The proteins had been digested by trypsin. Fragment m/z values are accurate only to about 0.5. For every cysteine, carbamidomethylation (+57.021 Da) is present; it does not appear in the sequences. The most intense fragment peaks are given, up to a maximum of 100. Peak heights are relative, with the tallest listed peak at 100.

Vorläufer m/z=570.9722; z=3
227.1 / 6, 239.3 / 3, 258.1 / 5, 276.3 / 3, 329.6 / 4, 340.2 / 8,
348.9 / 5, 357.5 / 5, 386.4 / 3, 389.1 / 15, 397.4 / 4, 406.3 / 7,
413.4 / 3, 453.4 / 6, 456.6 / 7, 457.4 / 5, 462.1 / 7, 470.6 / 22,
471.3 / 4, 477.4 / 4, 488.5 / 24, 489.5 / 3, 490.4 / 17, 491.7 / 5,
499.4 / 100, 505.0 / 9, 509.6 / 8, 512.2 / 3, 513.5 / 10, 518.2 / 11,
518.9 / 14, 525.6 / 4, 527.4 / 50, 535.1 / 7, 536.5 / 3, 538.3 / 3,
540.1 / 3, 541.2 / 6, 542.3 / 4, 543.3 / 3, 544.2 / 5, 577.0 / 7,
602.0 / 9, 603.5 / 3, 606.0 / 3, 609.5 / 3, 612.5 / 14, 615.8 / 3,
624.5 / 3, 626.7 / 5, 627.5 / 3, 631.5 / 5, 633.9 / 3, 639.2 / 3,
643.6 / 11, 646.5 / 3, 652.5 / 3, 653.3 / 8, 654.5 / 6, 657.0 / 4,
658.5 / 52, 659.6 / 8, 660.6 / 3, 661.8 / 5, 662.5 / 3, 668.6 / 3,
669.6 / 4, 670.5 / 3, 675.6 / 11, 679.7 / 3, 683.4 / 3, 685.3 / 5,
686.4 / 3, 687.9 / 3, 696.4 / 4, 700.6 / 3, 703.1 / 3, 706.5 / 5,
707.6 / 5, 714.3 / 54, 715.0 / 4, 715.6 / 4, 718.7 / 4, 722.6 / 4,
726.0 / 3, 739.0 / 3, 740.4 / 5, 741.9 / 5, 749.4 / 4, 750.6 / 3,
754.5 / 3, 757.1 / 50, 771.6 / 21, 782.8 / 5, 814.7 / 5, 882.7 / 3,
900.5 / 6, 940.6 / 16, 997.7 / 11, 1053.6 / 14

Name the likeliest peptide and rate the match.
TFHEQAPELVAVLEK
Chance of being right: 99%
Close rivals: none in contention

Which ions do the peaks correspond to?
276.3 [y2], 488.5 [y4], 658.5 [y6], 771.6 [y7], 997.7 [y9], 499.4 [y9^2], 714.3 [b6], 940.6 [b8], 470.6 [b8^2], 1053.6 [b9], 527.4 [b9^2], 612.5 [b11^2], 490.4 [y9-H2O^2], 696.4 [b6-H2O], 489.5 [y4 iso1], 659.6 [y6 iso1]

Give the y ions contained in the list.
y2, y4, y6, y7 and y9.

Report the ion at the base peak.
The ion y9^2 gives the peak at m/z 499.4; it corresponds to the last 9 residues (PELVAVLEK), charge 2+.

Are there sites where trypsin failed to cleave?
None.